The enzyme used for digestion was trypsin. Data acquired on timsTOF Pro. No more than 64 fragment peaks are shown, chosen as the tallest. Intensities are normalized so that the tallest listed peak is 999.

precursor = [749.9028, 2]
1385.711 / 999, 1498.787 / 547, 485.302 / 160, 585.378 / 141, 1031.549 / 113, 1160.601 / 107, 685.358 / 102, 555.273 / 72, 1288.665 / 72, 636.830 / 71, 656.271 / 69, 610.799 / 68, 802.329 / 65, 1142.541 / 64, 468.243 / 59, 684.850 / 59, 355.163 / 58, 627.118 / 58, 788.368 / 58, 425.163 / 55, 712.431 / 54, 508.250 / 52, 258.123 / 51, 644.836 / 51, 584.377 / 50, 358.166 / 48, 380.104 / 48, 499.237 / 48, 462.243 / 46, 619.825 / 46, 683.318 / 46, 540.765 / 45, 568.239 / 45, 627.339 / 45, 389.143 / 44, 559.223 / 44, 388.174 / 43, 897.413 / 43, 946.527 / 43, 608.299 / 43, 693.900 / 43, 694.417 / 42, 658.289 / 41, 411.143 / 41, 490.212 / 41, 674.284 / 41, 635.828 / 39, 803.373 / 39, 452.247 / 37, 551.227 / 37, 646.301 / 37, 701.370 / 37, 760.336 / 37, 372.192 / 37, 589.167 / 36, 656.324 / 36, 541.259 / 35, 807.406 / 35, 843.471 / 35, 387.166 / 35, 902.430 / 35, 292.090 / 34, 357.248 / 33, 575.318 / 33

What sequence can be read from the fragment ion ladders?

Charge 2+ and m/z 749.9028 put the neutral mass of the precursor at 1497.791 Da.

y ladder, starting at 19.018 for water plus a proton, read from the C-terminus:
y? 357.248: +338.230 = unidentified residues
y? 485.302: +128.054 = Q
y? 584.377: +99.075 = V
y? 712.431: +128.054 = Q
y? 843.471: +131.040 = M
y? 1031.549: +188.078 = a gap consistent with G + M, or S + T
y? 1160.601: +129.052 = E
y? 1288.665: +128.064 = Q
y? 1385.711: +97.046 = P
Going from the last y ion to the whole peptide (MH+): 113.09 = L/I

Reading the b ions from the N-terminus, with a proton (1.007) as the start:
b? 468.243: +467.236 = unidentified residues
b? 555.273: +87.030 = S
b? 656.324: +101.051 = T
b? 1142.541: +486.217 = unidentified residues
From: last b ion; to: whole peptide (MH+ - H2O); difference: 338.25 = unidentified residues

These steps get as far as LPQESTMQVQ[gap 338.230], leaving the gaps open. Read L as L or I.

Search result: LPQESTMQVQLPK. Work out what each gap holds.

338.230 = LPK (calculated 338.232)
The peptide's calculated mass is 1497.786 Da.

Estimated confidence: 0.99
Explained peaks:
* 1385.711 = y12
* 1498.787 = prec
* 485.302 = y4
* 1031.549 = y9
* 1160.601 = y10
* 555.273 = b5
* 1288.665 = y11
* 1142.541 = b10
* 468.243 = b4
* 684.850 = y12-NH3++
* 355.163 = int. PQE
* 712.431 = y6
* 644.836 = y11++
* 584.377 = y5
* 897.413 = b8-H2O
* 635.828 = y11-H2O++
* 656.324 = b6
* 843.471 = y7
* 357.248 = y3